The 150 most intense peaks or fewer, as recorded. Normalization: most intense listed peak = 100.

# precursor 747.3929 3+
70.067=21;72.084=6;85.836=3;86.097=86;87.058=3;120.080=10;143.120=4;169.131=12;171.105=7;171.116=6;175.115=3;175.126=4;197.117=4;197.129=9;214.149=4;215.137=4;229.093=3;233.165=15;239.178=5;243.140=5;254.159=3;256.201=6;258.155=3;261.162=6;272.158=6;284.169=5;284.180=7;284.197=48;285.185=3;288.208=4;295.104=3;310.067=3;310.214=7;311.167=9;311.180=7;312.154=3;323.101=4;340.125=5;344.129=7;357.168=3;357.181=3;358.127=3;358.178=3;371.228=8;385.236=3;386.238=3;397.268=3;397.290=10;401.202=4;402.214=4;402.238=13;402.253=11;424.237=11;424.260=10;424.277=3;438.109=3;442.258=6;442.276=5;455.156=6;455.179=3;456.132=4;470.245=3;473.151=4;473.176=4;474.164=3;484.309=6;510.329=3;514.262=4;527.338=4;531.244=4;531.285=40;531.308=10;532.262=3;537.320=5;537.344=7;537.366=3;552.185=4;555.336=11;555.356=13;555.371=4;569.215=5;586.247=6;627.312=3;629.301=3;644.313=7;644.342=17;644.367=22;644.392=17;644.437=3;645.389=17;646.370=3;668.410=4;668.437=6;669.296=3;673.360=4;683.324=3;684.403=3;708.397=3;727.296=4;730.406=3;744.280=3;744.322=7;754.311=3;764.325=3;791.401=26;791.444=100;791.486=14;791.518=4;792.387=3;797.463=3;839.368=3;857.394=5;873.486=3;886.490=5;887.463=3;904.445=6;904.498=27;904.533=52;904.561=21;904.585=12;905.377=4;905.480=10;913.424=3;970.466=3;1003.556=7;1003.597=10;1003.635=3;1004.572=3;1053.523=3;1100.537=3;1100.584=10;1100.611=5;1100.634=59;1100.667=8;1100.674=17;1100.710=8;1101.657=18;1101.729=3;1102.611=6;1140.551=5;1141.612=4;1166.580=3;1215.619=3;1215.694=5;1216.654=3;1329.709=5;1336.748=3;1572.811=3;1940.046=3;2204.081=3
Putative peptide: GLIISAIENNDPVLFLENLR - secure, 99%
Calculated mass: 2239.2212 Da | Mass error: -28.7 ppm | Explained intensity: 50% | Cleavages seen: 18 of 19 | Protein: Transketolase domain protein (Lreu_0632, A5VJ73) | Protein positions: 156-175 | Species: Limosilactobacillus reuteri
Ion assignments: 70.07 [P immonium] | 72.08 [V immonium] | 86.10 [L/I immonium] | 87.06 [N immonium] | 120.08 [F immonium] | 143.12 [a2] | 169.13 [PV-CO internal] | 171.12 [b2] | 175.13 [y1] | 197.13 [PV internal] | 229.09 [NN internal] | 233.17 [LF-CO internal] | 256.20 [a3] | 261.16 [LF internal] | 272.16 [ISA internal] | 284.20 [b3] | 288.21 [y2] | 310.21 [PVL internal] | 312.15 [DPV internal] | 357.18 [IEN internal] | 385.24 [y3-NH3] | 397.29 [b4] | 401.20 [SAIE internal] | 402.25 [y3] | 484.31 [b5] | 514.26 [y4-NH3] | 531.29 [y4] | 537.34 [b6-H2O] | 555.36 [b6] | 644.37 [y5] | 668.44 [b7] | 791.44 [y6] | 797.46 [b8] | 886.49 [y7-H2O] | 904.53 [y7] | 1003.60 [y8] | 1100.63 [y9] | 1140.55 [b11] | 1215.69 [y10] | 1329.71 [y11] | 1336.75 [b13] | 1572.81 [y13] | 1940.05 [y17-NH3]

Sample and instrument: Cells removed by repeated centrifugation and 0.45 µm filtration; vesicles pelleted by ultracentrifugation. Pellets lysed by pressure in n-propanol/ammonium bicarbonate; pressure-cycling trypsin digestion; C18 nano-LC 180 min gradient, TripleTOF 5600 data-dependent MS/MS. Conditions of this sample: organism: Lactobacillus reuteri; strain: ATCC 23272; material: cell pellet; time: 60 h growth; medium: MRS broth, anaerobic. Enzyme: trypsin. Instrument for these spectra: TripleTOF 5600.